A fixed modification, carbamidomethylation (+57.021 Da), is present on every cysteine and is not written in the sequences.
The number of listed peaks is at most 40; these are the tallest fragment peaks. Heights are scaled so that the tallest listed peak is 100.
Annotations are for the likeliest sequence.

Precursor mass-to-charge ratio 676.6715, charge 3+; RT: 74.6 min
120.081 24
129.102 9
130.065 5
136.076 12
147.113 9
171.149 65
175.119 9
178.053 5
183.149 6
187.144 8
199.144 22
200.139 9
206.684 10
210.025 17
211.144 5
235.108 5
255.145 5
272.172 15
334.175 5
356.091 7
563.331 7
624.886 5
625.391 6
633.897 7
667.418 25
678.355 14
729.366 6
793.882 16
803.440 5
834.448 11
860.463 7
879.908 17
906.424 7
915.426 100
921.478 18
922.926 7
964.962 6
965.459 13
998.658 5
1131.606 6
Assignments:
* 915.43 = y16^2
* 171.15 = a2
* 120.08 = imm. F
* 199.14 = b2
* 879.91 = y15^2
* 793.88 = y13^2
* 272.17 = y2
* 965.46 = y17^2 iso1
* 136.08 = imm. Y
* 175.12 = y1
* 906.42 = y16-H2O^2
* 860.46 = y8
* 964.96 = y17^2
* 729.37 = y12^2
* 183.15 = int. IP-CO
* 211.14 = int. IP
* 255.15 = y2-NH3
* 803.44 = y7
Peptide candidates:
#1 VVAGDEWLFEGPGTYIPR and a sodium ion in place of a proton (+21.982 Da), position not fixed by the fragments - 90%
Source protein: Major vault protein (MVP, Q14764)
Protein's organism: Homo sapiens

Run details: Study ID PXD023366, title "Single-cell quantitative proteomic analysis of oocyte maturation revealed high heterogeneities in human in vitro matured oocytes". Source organism: Homo sapiens. Sample details: material: oocyte (single cell); time: metaphase II; treatment: in vitro maturation. The peptides result from digestion with trypsin. Instrument: Q Exactive HF, HCD.